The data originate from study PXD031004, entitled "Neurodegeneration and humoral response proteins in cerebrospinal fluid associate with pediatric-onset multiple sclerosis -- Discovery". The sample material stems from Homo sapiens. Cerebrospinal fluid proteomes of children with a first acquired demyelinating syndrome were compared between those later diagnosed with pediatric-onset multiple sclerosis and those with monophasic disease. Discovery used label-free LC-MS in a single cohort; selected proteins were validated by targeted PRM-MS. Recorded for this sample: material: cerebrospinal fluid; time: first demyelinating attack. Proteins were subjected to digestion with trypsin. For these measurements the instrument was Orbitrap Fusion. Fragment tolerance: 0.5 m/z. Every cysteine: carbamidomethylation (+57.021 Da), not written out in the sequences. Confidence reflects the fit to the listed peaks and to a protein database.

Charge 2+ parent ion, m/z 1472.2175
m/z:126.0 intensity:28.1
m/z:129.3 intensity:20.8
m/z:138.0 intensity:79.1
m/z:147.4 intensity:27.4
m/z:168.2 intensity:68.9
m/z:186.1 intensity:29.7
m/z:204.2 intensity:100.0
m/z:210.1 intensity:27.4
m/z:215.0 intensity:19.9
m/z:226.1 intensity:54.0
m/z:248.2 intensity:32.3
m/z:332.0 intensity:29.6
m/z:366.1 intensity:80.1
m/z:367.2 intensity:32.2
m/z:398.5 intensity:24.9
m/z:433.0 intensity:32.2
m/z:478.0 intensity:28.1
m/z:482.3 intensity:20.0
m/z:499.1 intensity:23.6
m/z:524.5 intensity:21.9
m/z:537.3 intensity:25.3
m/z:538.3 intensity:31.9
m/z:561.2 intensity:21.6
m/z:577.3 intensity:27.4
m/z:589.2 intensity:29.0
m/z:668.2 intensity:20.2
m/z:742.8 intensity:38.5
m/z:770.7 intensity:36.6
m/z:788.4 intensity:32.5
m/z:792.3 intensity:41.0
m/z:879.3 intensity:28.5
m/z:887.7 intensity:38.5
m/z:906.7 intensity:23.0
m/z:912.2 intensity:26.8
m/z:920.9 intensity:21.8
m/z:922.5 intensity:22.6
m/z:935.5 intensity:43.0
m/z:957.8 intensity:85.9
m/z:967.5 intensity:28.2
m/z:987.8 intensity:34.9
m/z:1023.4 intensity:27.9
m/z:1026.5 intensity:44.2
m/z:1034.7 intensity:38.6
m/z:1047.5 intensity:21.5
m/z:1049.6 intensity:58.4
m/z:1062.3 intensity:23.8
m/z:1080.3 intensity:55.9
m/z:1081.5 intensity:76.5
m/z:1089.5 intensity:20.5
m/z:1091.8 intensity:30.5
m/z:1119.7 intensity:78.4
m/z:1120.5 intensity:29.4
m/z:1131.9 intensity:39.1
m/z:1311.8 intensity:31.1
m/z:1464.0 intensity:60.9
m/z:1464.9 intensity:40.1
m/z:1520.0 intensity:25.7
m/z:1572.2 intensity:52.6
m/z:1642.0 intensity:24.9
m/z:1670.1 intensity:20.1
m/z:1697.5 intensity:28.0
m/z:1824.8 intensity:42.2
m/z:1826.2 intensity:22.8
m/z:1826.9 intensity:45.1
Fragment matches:
  129.3 y1-H2O
  147.4 y1
  248.2 y2
  577.3 y5
  742.8 y13 2+
  788.4 b7
  935.5 b8
  1034.7 y9
  1119.7 b10
  1120.5 b10 isotope
  1824.8 y17
Shortlist:
1. KLSENTDFLAPGVSSFTDSNQQESITK | probable, 90%
Mods: none
Elemental formula: C126H199N33O48
Precursor error: +2.0 ppm
Matched intensity: 17%
Cleavages seen: 8 of 26
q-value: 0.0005
Order not fixed by the main ion series: K1-D7, L9-A10, P11-S14, S15-D18, S19-Q22, E23-I25